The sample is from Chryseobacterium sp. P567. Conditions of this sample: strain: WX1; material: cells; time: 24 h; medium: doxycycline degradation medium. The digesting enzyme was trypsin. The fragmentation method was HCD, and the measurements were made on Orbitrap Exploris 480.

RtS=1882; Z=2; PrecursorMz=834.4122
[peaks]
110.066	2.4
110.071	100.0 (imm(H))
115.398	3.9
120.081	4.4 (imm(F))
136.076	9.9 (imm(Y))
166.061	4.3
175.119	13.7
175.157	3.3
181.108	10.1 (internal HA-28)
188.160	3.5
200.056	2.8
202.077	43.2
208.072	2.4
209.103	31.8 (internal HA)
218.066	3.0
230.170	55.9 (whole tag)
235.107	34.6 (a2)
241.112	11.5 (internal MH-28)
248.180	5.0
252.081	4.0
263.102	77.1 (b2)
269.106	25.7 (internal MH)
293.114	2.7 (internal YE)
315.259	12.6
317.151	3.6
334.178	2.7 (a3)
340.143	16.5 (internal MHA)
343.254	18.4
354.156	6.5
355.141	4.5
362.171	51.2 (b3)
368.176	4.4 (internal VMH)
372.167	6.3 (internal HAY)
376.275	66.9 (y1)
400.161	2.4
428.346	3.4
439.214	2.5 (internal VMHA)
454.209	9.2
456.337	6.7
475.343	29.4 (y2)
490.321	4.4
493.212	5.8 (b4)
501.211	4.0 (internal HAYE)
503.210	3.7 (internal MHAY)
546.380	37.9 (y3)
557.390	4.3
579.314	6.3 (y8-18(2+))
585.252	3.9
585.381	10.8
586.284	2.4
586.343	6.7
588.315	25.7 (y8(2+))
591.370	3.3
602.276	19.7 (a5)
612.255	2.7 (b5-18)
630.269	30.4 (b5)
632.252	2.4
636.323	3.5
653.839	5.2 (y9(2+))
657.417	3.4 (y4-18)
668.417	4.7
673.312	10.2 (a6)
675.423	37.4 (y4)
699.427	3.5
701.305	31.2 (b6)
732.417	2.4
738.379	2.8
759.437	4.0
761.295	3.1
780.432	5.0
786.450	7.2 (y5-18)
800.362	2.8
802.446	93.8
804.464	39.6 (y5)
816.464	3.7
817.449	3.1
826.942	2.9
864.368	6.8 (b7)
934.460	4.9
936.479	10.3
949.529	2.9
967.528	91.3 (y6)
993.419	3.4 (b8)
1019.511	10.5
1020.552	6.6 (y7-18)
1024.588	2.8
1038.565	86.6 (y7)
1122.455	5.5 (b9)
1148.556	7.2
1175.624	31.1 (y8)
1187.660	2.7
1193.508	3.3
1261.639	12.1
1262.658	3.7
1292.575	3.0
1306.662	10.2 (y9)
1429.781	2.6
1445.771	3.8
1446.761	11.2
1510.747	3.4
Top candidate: DFVMHAYEEAVK[+229.1629], probability 0.90
Modifications: a TMT 6/10/11-plex tag on K12
Elemental formula: C73[13C]4H115N16[15N]O22S
Share of listed intensity explained: 72%
Cleavages seen: 10 of 11
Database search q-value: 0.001
Order taken from the database: D1-F2